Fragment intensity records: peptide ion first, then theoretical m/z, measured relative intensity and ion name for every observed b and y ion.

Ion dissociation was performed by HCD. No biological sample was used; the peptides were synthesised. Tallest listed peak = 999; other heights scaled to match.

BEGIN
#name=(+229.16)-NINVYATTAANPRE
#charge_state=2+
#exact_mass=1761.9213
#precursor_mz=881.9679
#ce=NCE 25
# m/z;rel_int;annotation
344.213;661;b1+
401.214;649;y3+
457.297;999;b2+
515.257;156;y4+
571.340;480;b3+
670.409;921;b4+
758.379;221;y7+
808.441;934;b13++
833.472;558;b5+
859.427;493;y8+
904.509;389;b6+
930.464;454;y9+
1005.557;260;b7+
1093.527;960;y10+
1177.641;143;b9+
1192.596;234;y11+
1248.679;143;b10+
1306.639;428;y12+
1362.721;298;b11+
END

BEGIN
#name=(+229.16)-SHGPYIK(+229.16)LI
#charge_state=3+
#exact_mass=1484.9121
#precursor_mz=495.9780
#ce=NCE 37
# m/z;rel_int;annotation
132.102;20;y1+
227.634;280;b2++
245.186;50;y2+
256.145;370;b3++
304.671;290;b4++
317.202;140;b1+
386.203;629;b5++
442.745;90;b6++
454.261;390;b2+
511.283;999;b3+
602.444;579;y3+
621.374;140;b7++
715.528;220;y4+
771.399;140;b5+
878.591;110;y5+
884.483;20;b6+
975.644;20;y6+
END

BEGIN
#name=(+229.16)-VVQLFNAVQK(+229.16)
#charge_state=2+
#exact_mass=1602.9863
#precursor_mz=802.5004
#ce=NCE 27
# m/z;rel_int;annotation
329.239;999;b1+
376.276;689;y1+
428.307;639;b2+
504.334;509;y2+
556.366;609;b3+
603.403;310;y3+
669.450;539;b4+
674.440;270;y4+
788.483;529;y5+
816.518;370;b5+
930.561;220;b6+
935.551;519;y6+
1001.598;180;b7+
1048.635;260;y7+
1100.667;170;b8+
1176.694;390;y8+
1228.725;150;b9+
1275.762;410;y9+
END

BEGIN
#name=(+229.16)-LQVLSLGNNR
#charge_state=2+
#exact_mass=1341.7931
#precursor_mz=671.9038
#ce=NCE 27
# m/z;rel_int;annotation
175.119;330;y1+
289.162;60;y2+
343.254;999;b1+
403.205;40;y3+
460.226;170;y4+
471.313;460;b2+
570.381;400;b3+
573.310;90;y5+
660.342;150;y6+
683.465;220;b4+
770.497;110;b5+
773.426;150;y7+
872.495;110;y8+
883.581;70;b6+
940.603;40;b7+
1000.553;210;y9+
1054.646;40;b8+
1168.689;20;b9+
END

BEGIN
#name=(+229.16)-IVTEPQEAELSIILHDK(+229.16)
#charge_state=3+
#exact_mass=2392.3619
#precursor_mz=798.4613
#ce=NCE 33
# m/z;rel_int;annotation
314.684;480;y3++
343.254;120;b1+
371.226;250;y4++
376.276;450;y1+
427.768;200;y5++
442.323;190;b2+
484.311;90;y6++
491.303;539;y2+
527.827;120;y7++
543.370;80;b3+
584.369;90;y8++
628.362;999;y3+
648.890;30;y9++
672.413;849;b4+
684.408;40;y10++
741.446;639;y4+
748.930;20;y11++
769.466;30;b5+
854.530;430;y5+
861.485;100;y13++
897.524;170;b6+
952.041;20;b15++
967.614;100;y6+
976.531;20;y15++
1009.554;40;b16++
1026.065;30;y16++
1026.567;180;b7+
1054.646;210;y7+
1097.604;110;b8+
1167.730;50;y8+
1226.647;130;b9+
1296.772;20;y9+
1339.731;40;b10+
1367.810;20;y10+
1426.763;30;b11+
1539.847;20;b12+
1652.931;20;b13+
1766.015;10;b14+
END

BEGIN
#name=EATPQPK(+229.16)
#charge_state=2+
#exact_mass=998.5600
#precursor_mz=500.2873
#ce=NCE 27
# m/z;rel_int;annotation
201.087;70;b2+
302.135;70;b3+
349.724;999;y4++
376.276;30;y1+
400.247;180;y5++
473.328;789;y2+
527.246;10;b5+
601.387;40;y3+
698.440;230;y4+
END